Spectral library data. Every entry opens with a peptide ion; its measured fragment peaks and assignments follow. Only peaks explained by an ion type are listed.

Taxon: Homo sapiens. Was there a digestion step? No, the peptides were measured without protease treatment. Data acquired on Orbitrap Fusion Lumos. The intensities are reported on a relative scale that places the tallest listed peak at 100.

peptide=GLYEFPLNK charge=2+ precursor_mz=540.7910
120.08 (6) [imm. F]
129.10 (5) [y1-H2O+]
136.08 (74) [imm. Y]
143.12 (45) [a2+]
171.11 (13) [b2+]
261.15 (14) [y2+]
265.12 (19) [internal YE-CO]
293.11 (23) [internal YE]
325.19 (6) [internal PLN]
334.18 (5) [b3+]
440.18 (4) [internal YEF]
454.27 (5) [y4-NH3+]
463.22 (4) [b4+]
471.29 (58) [y4+]
601.34 (4) [y5-NH3+]
618.36 (71) [y5+]
729.39 (7) [y6-H2O+]
747.40 (40) [y6+]
910.47 (100) [y7+]
Certainty: very high, 99%

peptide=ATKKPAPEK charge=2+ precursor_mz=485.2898
129.10 (52) [y1-H2O+]
130.09 (3) [y1-NH3+]
145.10 (2) [a2+]
147.11 (8) [y1+]
173.09 (2) [b2+]
297.19 (2) [internal KPA]
373.21 (10) [y3+]
429.28 (3) [b4+]
523.28 (2) [y5-H2O+]
541.30 (17) [y5+]
597.37 (3) [b6+]
669.39 (12) [y6+]
797.49 (17) [y7+]
823.46 (7) [b8+]
898.53 (8) [y8+]
969.57 (100) [prec+]
Certainty: very high, 99%

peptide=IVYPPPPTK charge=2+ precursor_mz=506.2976
129.10 (54) [y1-H2O+]
136.08 (20) [imm. Y]
185.16 (38) [a2+]
213.16 (31) [b2+]
233.13 (8) [internal YP-CO]
261.12 (8) [internal YP]
270.16 (4) [y5++]
345.21 (3) [y3+]
442.26 (15) [y4+]
539.32 (49) [y5+]
636.37 (100) [y6+]
799.43 (67) [y7+]
898.51 (4) [y8+]
Certainty: very high, 99%